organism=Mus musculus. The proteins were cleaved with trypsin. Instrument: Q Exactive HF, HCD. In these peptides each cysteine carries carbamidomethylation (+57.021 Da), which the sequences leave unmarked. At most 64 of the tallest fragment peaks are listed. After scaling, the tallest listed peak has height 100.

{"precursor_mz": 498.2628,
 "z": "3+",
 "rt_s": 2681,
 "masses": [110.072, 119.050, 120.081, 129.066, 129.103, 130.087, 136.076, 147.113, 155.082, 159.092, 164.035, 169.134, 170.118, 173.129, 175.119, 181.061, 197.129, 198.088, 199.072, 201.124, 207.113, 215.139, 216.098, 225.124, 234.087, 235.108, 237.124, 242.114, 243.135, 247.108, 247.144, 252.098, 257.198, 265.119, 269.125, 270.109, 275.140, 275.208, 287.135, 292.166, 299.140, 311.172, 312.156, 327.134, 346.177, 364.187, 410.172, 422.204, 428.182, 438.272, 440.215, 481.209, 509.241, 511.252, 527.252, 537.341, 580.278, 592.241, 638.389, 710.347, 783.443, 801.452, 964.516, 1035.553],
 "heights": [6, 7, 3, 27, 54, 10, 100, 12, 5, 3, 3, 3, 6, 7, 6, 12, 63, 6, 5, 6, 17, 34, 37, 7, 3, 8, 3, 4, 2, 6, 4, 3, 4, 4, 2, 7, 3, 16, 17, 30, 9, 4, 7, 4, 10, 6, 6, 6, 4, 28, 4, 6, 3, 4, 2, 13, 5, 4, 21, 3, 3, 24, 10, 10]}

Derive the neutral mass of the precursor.
1491.767 Da [(m/z − 1.00728) × 3].

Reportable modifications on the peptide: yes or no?
The answer is no.

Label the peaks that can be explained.
129.10: y1-H2O+
130.09: y1-NH3+
136.08: imm(Y)
147.11: y1+
173.13: internal IS-CO
198.09: internal SQ-H2O
201.12: internal IS
207.11: internal AY-CO
215.14: a2+
216.10: internal SQ
225.12: b2-H2O+
235.11: internal AY
237.12: internal YT-CO
243.14: b2+
247.11: internal YT-H2O
257.20: y2-H2O+
265.12: internal YT
269.13: internal SQA-H2O
275.21: y2+
287.14: internal SQA
292.17: internal YK
299.14: internal YY-CO
312.16: b3-H2O+
327.13: internal YY
346.18: internal YTV-H2O
364.19: internal YTV
410.17: internal YYT-H2O
428.18: internal YYT
438.27: y3+
440.22: b4-H2O+
511.25: b5-H2O+
527.25: internal YYTV
537.34: y4+
638.39: y5+
783.44: y6-H2O+
801.45: y6+
964.52: y7+
1035.55: y8+

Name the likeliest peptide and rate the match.
EISQAYYTVYKK
Probability correct: 0.99

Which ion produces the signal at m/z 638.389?
The peak at m/z 638.389 is assigned to y5+, which represents the last 5 residues (TVYKK), charge 1+.

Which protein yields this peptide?
Annexin A3 (Anxa3, O35639), residues 127 to 138.